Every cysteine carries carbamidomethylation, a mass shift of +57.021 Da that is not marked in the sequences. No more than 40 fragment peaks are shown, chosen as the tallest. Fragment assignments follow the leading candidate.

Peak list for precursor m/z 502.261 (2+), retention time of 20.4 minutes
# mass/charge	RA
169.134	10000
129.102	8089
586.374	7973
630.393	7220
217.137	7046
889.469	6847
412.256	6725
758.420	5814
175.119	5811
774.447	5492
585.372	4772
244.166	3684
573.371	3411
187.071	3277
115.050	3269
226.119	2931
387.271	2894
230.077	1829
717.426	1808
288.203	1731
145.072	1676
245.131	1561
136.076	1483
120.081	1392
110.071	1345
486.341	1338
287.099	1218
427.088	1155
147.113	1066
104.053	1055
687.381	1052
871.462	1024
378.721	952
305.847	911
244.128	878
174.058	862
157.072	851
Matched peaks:
175.12 y1
288.20 y2
387.27 y3
486.34 y4
573.37 y5
630.39 y6
717.43 y7
774.45 y8
889.47 y9
115.05 b1
230.08 b2
287.10 b3
378.72 y8-H2O²⁺
871.46 y9-H2O
226.12 GSV-H2O internal
244.13 GSV internal
Peptide: [Carbamyl]-ADGSGSVVLR
ID confidence: fairly high, 85%
Matched intensity: 40%
Bonds covered: 9 of 9
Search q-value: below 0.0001
Measured neutral mass: 1002.507 Da
Residues whose order the peaks leave open: none

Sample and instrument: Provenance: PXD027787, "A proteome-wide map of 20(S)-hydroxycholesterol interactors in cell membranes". The sample material stems from Mus musculus. Protease: trypsin. The fragments were produced by HCD.